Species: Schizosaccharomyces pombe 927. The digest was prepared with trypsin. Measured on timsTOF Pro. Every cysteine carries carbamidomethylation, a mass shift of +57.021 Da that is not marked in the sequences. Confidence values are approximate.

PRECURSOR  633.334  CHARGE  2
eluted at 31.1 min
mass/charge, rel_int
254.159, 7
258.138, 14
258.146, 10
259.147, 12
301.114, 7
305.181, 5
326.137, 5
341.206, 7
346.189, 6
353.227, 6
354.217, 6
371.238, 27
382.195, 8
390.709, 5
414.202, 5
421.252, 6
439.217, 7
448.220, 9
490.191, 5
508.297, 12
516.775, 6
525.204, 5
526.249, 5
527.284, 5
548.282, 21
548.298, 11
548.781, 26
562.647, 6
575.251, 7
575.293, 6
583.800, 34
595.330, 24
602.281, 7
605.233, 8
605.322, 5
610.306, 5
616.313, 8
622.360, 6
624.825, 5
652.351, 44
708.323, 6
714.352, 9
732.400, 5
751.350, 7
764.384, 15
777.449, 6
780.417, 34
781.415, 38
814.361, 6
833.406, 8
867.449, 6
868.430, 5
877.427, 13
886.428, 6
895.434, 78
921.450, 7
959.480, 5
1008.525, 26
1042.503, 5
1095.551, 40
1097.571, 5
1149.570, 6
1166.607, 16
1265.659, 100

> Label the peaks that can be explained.
y3 +PVR = 371.238, y4 +H = 508.297, y5 +S = 595.330, y6 +G = 652.351, y7 +Q = 780.417, y7^2+ = 390.709, y9 +LD = 1008.525, y10 +S = 1095.551, y10^2+ = 548.282, y11 +A = 1166.607, y11^2+ = 583.800, b3 +VAS = 258.146, b9 = 895.434, b9^2+ = 448.220, y3-NH3 = 354.217, y7-NH3^2+ = 382.195, y11-NH3 = 1149.570, y11-NH3^2+ = 575.293, b9-H2O = 877.427, b9-H2O^2+ = 439.217, p-NH3^2+ = 624.825, p = 1265.659, internal DQG = 301.114, internal LDQG = 414.202, y10^2+ isotope = 548.781

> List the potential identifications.
VASLDQGSHPVR - confident, 99%

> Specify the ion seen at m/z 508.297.
The peak at m/z 508.297 is y4: the last 4 residues (HPVR), charge 1+.

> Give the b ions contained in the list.
b3 and b9.

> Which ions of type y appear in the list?
y3, y4, y5, y6, y7, y9, y10 and y11.

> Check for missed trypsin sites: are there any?
Zero missed sites.